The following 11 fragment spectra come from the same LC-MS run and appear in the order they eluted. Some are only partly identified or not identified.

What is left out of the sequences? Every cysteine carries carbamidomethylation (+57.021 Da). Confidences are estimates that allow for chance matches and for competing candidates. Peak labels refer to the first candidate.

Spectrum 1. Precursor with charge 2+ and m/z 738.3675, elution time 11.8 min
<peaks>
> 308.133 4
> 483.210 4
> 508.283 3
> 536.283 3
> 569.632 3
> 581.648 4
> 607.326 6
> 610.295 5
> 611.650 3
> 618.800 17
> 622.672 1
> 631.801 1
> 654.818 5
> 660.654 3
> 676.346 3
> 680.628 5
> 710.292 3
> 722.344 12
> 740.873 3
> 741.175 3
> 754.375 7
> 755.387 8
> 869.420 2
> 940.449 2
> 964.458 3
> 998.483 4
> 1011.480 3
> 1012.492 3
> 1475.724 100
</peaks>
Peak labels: y6 (754.375), y7 (869.420), y8 (940.449), y9 (1011.480), y11++ (618.800), b6 (536.283), b7 (607.326), b8 (722.344), y11-NH3++ (610.295), a6 (508.283), prec (1475.724)
Best match: APAPQAADPHAHHR
Confidence: 0.90
Explained intensity: 72%; Bond coverage: 5 of 13; Neutral mass: 1474.720 Da; Cleavage: one end was not made by the enzyme

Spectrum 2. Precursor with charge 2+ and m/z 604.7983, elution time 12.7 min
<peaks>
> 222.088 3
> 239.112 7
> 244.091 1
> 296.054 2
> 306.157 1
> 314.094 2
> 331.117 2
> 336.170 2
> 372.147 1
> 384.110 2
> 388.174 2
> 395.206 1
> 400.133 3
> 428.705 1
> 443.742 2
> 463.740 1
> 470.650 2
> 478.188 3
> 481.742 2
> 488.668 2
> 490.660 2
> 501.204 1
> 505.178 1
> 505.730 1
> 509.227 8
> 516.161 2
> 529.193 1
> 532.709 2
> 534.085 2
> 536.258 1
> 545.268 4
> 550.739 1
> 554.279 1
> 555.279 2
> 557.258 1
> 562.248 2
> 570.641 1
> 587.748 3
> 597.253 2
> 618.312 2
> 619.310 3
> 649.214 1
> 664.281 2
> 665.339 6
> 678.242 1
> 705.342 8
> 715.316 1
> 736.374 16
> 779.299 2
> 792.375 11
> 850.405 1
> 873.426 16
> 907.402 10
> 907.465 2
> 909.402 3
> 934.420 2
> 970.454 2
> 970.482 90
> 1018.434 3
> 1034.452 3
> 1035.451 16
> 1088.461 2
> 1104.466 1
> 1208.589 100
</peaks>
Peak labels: y3 (395.206), y6 (665.339), y7 (736.374), y8 (873.426), y9 (970.482), y10++ (554.279), b2 (239.112), b3 (336.170), b7 (715.316), y8-NH3++ (428.705), b10-NH3++ (509.227), prec (1208.589), int(PHA) (306.157)
Best match: THPHAGNVGYR
Confidence: 0.99
Explained intensity: 65%; Bond coverage: 7 of 10; Neutral mass: 1207.582 Da; Cleavage: one end was not made by the enzyme

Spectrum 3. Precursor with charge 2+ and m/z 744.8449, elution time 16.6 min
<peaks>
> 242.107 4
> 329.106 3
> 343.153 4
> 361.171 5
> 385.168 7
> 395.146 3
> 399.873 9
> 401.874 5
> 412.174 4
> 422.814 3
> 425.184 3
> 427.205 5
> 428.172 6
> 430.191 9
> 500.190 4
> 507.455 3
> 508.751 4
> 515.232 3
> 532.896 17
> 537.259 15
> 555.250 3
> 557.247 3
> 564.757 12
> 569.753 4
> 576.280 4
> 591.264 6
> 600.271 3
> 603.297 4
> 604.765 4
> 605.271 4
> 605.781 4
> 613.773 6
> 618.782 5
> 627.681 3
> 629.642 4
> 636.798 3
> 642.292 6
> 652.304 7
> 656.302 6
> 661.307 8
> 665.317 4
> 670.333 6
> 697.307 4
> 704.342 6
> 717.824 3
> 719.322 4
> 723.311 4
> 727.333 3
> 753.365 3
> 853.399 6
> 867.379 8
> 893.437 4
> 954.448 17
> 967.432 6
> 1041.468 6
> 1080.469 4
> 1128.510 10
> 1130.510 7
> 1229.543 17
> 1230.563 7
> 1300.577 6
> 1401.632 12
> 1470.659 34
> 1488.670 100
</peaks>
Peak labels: y4 (537.259), y5 (665.317), y7 (853.399), y7++ (427.205), y8 (954.448), y9 (1041.468), y10 (1128.510), y10++ (564.757), y11 (1229.543), y12 (1300.577), y13 (1401.632), b4 (361.171), b12++ (613.773), y12-NH3++ (642.292), b5-H2O (430.191), b8-H2O (719.322), b12-H2O++ (604.765), b13-H2O++ (661.307), prec (1488.670), b12-H2O++ isotope (605.271)
Best match: STATSSTTSQHHIM
Confidence: 0.99
Explained intensity: 51%; Bond coverage: 10 of 13; Neutral mass: 1487.675 Da; Cleavage: one end was not made by the enzyme

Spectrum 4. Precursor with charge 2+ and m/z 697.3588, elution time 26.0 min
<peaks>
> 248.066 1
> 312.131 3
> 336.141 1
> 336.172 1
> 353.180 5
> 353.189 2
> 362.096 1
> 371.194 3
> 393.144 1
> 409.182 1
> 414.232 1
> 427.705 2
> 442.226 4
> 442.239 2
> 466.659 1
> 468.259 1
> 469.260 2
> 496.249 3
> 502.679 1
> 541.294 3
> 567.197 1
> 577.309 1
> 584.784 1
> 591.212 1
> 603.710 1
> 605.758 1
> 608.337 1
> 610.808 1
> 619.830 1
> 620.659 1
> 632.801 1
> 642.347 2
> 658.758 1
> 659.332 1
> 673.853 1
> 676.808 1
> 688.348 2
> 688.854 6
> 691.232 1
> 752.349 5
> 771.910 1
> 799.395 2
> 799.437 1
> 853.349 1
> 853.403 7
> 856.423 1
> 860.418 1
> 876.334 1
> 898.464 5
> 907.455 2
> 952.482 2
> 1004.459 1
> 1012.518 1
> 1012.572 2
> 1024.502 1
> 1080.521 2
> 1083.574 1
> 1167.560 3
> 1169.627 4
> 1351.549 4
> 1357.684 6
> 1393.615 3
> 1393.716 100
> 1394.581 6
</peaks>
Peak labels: y8 (799.395), y9 (898.464), y12 (1169.627), b3 (312.131), b5 (496.249), y13-H2O++ (619.830), b6-H2O (577.309), prec-H2O++ (688.348), prec-NH3++ (688.854), prec (1393.716)
Best match: HSSALVNVN[Ammonia-loss]GSIGR
Confidence: 0.15
Alternatives: HSSALVN[Ammonia-loss]VNGSIGR - 0.15
Positional isomers that this scan does not fully resolve.
Neutral mass: 1392.703 Da

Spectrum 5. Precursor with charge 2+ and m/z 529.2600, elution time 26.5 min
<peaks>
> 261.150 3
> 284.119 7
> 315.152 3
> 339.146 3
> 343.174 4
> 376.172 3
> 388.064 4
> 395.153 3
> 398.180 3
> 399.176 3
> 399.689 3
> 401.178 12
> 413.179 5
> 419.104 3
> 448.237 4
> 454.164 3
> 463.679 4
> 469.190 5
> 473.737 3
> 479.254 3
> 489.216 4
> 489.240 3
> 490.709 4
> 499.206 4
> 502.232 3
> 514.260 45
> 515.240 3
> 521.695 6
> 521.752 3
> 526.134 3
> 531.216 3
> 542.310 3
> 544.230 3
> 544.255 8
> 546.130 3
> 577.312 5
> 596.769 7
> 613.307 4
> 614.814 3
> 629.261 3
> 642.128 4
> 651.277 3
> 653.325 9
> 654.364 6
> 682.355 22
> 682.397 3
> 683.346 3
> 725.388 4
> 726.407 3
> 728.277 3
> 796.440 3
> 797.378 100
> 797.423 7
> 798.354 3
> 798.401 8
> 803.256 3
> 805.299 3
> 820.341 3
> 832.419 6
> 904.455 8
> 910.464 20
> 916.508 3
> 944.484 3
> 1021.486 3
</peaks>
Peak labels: y3 (376.172), y5 (544.255), b3 (401.178), b4 (514.260), b6 (682.355), b7 (797.378), b8 (910.464)
Best match: REDLPADLE
Confidence: 0.95
Explained intensity: 49%; Bond coverage: 5 of 8; Neutral mass: 1056.505 Da; Cleavage: one end was not made by the enzyme

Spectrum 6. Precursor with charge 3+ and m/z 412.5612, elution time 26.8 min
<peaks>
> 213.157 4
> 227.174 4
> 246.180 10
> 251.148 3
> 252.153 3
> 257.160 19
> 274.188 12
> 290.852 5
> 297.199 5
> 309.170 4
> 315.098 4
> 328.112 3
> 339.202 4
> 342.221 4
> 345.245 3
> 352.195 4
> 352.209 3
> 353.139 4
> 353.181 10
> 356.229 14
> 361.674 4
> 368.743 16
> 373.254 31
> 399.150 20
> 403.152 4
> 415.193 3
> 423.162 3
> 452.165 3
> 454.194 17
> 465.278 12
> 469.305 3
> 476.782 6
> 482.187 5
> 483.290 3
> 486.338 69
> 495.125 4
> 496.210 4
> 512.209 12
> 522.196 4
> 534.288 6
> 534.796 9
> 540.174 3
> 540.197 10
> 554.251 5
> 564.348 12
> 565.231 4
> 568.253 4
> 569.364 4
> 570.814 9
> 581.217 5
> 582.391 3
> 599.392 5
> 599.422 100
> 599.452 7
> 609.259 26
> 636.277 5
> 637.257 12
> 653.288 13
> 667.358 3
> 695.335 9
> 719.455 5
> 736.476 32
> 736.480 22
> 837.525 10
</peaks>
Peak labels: y2 (274.188), y3 (373.254), y4 (486.338), y5 (599.422), y6 (736.480), y6++ (368.743), y7 (837.525), y8++ (476.782), y9++ (534.288), b4 (399.150), b6 (637.257), y2-NH3 (257.160), y3-NH3 (356.229), y5-NH3 (582.391), y6-NH3 (719.455), b5-H2O (482.187), a6 (609.259), int(LL) (227.174), int(HL) (251.148), int(THL) (352.195), int(THLL) (465.278)
Best match: PADDTHLLVVR
Confidence: 0.99
Explained intensity: 60%; Bond coverage: 8 of 10; Neutral mass: 1234.662 Da

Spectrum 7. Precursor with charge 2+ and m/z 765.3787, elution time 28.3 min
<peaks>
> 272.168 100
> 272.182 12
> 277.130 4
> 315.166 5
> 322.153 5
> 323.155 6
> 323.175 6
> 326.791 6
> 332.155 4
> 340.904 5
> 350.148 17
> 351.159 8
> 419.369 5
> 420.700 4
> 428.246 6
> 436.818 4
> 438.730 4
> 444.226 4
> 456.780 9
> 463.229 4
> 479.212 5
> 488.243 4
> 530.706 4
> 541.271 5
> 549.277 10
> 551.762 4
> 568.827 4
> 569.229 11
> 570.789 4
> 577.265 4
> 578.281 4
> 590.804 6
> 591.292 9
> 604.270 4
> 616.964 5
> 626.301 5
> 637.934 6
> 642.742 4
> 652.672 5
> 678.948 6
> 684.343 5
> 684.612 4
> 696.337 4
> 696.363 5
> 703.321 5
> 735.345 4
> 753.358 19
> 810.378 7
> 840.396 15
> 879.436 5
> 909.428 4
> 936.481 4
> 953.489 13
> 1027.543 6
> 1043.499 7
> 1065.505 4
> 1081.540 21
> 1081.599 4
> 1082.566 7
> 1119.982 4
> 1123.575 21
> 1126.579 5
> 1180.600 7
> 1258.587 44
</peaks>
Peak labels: y2 (272.168), y4 (488.243), y6 (696.337), y7 (753.358), y8 (840.396), y8++ (420.700), y9 (953.489), y11 (1081.540), y11++ (541.271), y12 (1180.600), y12++ (590.804), b2 (350.148), b5 (577.265), b12 (1258.587), y7-H2O (735.345), a2 (322.153), a5 (549.277)
Best match: YWVGALSGAHTDPR
Confidence: 0.99
Explained intensity: 51%; Bond coverage: 8 of 13; Neutral mass: 1528.743 Da; Cleavage: one end was not made by the enzyme

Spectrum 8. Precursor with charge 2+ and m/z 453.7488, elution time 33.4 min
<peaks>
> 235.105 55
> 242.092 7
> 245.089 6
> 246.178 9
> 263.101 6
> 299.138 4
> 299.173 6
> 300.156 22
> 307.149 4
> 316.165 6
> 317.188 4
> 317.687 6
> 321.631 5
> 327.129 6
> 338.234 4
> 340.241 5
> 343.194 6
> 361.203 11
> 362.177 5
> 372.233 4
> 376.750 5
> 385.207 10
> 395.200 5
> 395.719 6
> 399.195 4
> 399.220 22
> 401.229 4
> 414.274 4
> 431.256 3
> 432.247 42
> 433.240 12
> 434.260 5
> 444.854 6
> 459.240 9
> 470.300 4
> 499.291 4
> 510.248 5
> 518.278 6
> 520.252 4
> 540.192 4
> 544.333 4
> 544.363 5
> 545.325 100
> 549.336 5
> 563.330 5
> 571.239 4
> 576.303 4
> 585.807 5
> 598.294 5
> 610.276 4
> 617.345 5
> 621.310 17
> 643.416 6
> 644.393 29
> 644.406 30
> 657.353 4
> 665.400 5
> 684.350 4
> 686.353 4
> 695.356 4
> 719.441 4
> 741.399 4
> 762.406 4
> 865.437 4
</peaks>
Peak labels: y2 (246.178), y3 (361.203), y4 (432.247), y5 (545.325), y6 (644.393), b2 (263.101), b3 (362.177), y3-H2O (343.194), b2-H2O (245.089), a2 (235.105), int(VIAN[Deamidated]) (399.220)
Best match: DFVIAN[Deamidated]VK
Confidence: 0.95
Explained intensity: 48%; Bond coverage: 5 of 7; Neutral mass: 905.483 Da

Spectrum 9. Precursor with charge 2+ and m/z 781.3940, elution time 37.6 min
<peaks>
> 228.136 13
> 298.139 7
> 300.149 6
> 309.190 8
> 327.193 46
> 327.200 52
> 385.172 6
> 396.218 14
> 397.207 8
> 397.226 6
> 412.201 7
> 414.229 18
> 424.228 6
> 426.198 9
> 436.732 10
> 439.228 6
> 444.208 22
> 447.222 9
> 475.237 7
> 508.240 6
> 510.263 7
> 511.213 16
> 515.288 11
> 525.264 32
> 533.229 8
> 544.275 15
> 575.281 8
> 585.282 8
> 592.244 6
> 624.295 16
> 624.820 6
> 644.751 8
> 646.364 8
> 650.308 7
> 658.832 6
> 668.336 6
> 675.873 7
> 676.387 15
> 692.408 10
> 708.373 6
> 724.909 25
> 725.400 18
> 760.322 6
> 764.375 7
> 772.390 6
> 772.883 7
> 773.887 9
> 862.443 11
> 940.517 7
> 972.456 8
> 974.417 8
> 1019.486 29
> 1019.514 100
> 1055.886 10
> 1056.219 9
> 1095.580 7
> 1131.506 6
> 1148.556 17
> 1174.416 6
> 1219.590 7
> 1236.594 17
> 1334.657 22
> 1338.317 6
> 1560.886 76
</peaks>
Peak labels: y4 (511.213), y5 (624.295), y9 (1019.514), y9++ (510.263), y10 (1148.556), y12 (1334.657), b2 (228.136), b3 (327.200), b4 (414.229), y12-H2O++ (658.832), b3-H2O (309.190), b4-H2O (396.218), b4-NH3 (397.207), b5-H2O (525.264), prec-H2O++ (772.390), prec-NH3++ (772.883), int(EPA) (298.139), int(SEPA) (385.172), int(PANILH) (646.364)
Best match: NLVSEPANILHPEE
Confidence: 0.90
Explained intensity: 41%; Bond coverage: 6 of 13; Neutral mass: 1560.773 Da; Cleavage: one end was not made by the enzyme

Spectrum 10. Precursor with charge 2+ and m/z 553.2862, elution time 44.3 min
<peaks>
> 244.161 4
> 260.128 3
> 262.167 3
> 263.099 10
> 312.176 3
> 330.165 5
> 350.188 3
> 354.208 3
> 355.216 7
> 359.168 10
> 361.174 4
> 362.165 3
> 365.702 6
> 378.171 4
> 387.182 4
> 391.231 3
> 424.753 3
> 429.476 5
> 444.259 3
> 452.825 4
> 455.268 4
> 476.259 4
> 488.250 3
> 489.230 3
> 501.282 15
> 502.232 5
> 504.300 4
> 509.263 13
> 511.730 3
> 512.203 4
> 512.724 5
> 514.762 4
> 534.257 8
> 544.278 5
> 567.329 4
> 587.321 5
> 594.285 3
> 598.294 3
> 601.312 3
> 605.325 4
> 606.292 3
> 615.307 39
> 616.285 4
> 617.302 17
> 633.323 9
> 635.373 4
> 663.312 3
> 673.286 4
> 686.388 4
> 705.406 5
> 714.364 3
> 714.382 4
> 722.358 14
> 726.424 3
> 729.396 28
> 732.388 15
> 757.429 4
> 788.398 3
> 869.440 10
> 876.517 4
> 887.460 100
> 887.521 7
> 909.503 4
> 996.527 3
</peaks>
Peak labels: y3 (354.208), y4 (501.282), y6 (729.396), y8 (887.460), y5-H2O (598.294), y8-H2O (869.440), b4-H2O (359.168), prec-H2O++ (544.278), int(TID) (330.165)
Best match: AFGTIDFVVH
Confidence: 0.60
Neutral mass: 1104.558 Da

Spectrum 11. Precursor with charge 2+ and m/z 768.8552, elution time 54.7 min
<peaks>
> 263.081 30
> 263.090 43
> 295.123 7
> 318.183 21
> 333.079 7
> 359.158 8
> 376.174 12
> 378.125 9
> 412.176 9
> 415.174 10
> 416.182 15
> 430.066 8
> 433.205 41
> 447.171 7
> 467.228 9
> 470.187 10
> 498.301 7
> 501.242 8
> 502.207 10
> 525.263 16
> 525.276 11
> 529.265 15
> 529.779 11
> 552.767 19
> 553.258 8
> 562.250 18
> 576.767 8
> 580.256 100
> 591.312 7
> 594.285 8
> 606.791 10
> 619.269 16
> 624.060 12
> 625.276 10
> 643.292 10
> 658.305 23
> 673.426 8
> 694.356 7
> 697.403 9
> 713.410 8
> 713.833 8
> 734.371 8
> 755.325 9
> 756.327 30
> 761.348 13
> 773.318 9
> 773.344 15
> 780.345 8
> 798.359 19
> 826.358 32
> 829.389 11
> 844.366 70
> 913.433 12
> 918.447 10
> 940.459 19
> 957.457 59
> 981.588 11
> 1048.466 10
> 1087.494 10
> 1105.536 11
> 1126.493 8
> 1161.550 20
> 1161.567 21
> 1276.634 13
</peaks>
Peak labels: y2 (263.090), y3 (376.174), y5 (580.256), b7 (658.305), b8 (773.318), b9 (844.366), b10 (957.457), b12 (1161.550), y4-H2O (415.174), y5-H2O (562.250), b5-H2O (412.176), b6-H2O (525.263), b8-H2O (755.325), b9-H2O (826.358), int(IFG) (318.183), int(GSVD) (359.158)
Best match: AGSVDLDDAIFGIDE
Confidence: 0.90
Explained intensity: 44%; Bond coverage: 6 of 14; Neutral mass: 1535.696 Da; Cleavage: one end was not made by the enzyme

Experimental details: The sample analysed here came from Caulobacter vibrioides NA1000. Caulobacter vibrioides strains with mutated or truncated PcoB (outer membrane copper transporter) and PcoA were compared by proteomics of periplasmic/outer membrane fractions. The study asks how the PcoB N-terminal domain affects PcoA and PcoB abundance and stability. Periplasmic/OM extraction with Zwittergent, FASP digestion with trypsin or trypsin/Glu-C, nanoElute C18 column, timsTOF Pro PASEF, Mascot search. The sample: strain: NA1000; medium: PYE. Digestion of the proteins employed trypsin. Spectrometer: timsTOF Pro.